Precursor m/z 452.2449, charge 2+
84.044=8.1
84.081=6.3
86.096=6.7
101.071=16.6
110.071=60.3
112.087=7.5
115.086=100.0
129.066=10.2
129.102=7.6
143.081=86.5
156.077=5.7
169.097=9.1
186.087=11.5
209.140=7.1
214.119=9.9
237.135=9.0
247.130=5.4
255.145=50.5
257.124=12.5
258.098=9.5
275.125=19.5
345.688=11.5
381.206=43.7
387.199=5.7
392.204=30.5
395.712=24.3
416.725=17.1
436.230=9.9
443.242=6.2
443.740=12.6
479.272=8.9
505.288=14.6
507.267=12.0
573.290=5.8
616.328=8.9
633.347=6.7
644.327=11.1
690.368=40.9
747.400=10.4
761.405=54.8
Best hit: AAAGQIHHV
Probability: 0.99
Modified residues: none
Calculated monoisotopic mass: 902.4722 Da
Mass error: +3.3 ppm
Matched intensity: 81%
Backbone bonds with an ion: 7 of 8
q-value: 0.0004
Taxon: Homo sapiens
Observed mass: 902.475 Da
Residues whose order the peaks leave open: H8-V9
Peak annotations: imm Q-NH3 = 84.044 | imm L/I = 86.096 | imm Q = 101.071 | imm H = 110.071 | a2 = 115.086 | internal AG = 129.066 | b2 = 143.081 | internal GQ = 186.087 | b3 = 214.119 | y2-H2O = 237.135 | internal HH-CO = 247.130 | y2 = 255.145 | internal AGQ = 257.124 | internal HH = 275.125 | y6²⁺ = 345.688 | y7²⁺ = 381.206 | y3 = 392.204 | y8²⁺ = 416.725 | internal GQIH = 436.230 | precursor-H2O²⁺ = 443.242 | y4 = 505.288 | y5 = 633.347 | y6 = 690.368 | y7 = 761.405

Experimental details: The origin of the sample is Homo sapiens. Experimental condition: run type: fraction series; strain: SK-N-MC expressing HLA-A*02:01; material: cells; health: Ewing sarcoma; treatment: interferon gamma; dose: 100 IU/mL; time: 24 h; extract: HLA class I peptides (bb7.2 immunoprecipitation); fraction: 8. The analysis was done without digesting the sample with a protease. Tandem mass spectra were obtained on Orbitrap Fusion by means of HCD fragmentation.